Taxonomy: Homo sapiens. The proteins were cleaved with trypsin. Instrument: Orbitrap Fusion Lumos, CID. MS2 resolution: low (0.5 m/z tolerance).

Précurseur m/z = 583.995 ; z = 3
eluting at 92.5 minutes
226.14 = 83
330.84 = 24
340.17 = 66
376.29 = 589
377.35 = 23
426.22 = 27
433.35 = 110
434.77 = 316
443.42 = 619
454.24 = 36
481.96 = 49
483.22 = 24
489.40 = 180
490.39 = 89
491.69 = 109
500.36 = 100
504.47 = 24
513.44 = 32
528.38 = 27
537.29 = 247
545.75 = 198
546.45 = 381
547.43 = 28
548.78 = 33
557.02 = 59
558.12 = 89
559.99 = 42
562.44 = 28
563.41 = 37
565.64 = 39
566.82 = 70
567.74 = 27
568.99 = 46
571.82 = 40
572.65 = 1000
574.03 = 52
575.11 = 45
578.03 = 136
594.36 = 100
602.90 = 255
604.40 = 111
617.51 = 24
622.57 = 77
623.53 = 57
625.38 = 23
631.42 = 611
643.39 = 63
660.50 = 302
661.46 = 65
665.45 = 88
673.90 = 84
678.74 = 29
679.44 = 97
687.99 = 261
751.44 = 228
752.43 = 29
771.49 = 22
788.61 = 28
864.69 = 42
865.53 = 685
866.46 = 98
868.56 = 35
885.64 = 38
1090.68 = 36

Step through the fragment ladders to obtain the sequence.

Converting the precursor at m/z 583.995 (3+) to neutral mass gives 1748.963 Da.

y ladder as read from the C-terminus, with water plus a proton (19.018) as the base:
y1 376.29: +357.27 = K(+229.16)
y2 489.40: +113.11 = L/I
y3 546.45: +57.05 = G
y4 660.50: +114.05 = N
y5 788.61: +128.11 = Q
y6 885.64: +97.03 = P
Subtracting the last y ion from MH+: 864.33 = residues not identified by this step

b series, read from the N-terminus, starting from a proton (1.007):
b ion 604.40: +603.39 = residues not identified by this step
b ion 751.44: +147.04 = a mass that would fit F, or M(+15.99)
b ion 865.53: +114.09 = N
b ion 1090.68: +225.15 = a gap that fits P + Q (order open)

Result: [gap 603.39][gap 147.04]NPQNGLK(tmt), incomplete where a mass is shown. Leu and Ile weigh the same, so both are written L.

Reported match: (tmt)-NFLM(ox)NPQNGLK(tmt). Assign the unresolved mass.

Gap 603.39 -> (tmt)-NFL (603.358)
Gap 147.04 -> M(ox) (147.035)
Whole peptide: calculated 1748.965 Da, measured 1748.963.

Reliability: almost certain
Explained peaks: y1 at 376.29, y2 at 489.40, y3 at 546.45, y4 at 660.50, y4^2 at 330.84, y5 at 788.61, y6 at 885.64, y6^2 at 443.42, y7^2 at 500.36, y8^2 at 574.03, b3 at 604.40, b4 at 751.44, b5 at 865.53, b5^2 at 433.35, b6^2 at 481.96, b7 at 1090.68, b7^2 at 545.75, b8^2 at 602.90, b9^2 at 631.42, b10^2 at 687.99, y3-18 at 528.38, y5-17 at 771.49, y6-17 at 868.56, prec-18^3 at 578.03, y1 isotope at 377.35, y3 isotope at 547.43, y4 isotope at 661.46, b4 isotope at 752.43, b5 isotope at 866.46